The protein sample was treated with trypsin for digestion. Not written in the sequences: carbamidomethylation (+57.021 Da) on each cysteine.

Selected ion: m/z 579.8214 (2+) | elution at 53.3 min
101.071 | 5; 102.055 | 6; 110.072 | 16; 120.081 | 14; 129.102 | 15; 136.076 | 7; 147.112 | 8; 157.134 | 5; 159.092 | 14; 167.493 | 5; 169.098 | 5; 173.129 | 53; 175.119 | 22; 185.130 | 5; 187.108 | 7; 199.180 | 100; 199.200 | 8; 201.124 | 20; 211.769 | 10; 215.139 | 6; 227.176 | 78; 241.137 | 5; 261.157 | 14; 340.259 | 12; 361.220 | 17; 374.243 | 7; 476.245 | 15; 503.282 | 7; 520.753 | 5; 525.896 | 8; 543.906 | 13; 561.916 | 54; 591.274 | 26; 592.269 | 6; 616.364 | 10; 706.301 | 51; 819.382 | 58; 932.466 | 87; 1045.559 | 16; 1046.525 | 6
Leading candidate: ILLIDDDSVR (prob. 99%)
Elemental formula: C50H87N13O18 | Theoretical neutral mass: 1157.6292 Da | Mass error: -0.8 ppm | Matched intensity: 60% | Cleavages seen: 8 of 9 | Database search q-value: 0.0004
Peak identities:
101.071 | 5 = none; 102.055 | 6 = none; 110.072 | 16 = none; 120.081 | 14 = none; 129.102 | 15 = none; 136.076 | 7 = none; 147.112 | 8 = none; 157.134 | 5 = none; 159.092 | 14 = none; 167.493 | 5 = none; 169.098 | 5 = internal SV-H2O; 173.129 | 53 = none; 175.119 | 22 = y(1)+; 185.130 | 5 = none; 187.108 | 7 = internal SV; 199.180 | 100 = a(2)+; 199.200 | 8 = none; 201.124 | 20 = none; 211.769 | 10 = none; 215.139 | 6 = none; 227.176 | 78 = b(2)+; 241.137 | 5 = none; 261.157 | 14 = none; 340.259 | 12 = b(3)+; 361.220 | 17 = y(3)+; 374.243 | 7 = none; 476.245 | 15 = y(4)+; 503.282 | 7 = none; 520.753 | 5 = none; 525.896 | 8 = none; 543.906 | 13 = none; 561.916 | 54 = none; 591.274 | 26 = y(5)+; 592.269 | 6 = none; 616.364 | 10 = none; 706.301 | 51 = y(6)+; 819.382 | 58 = y(7)+; 932.466 | 87 = y(8)+; 1045.559 | 16 = y(9)+; 1046.525 | 6 = none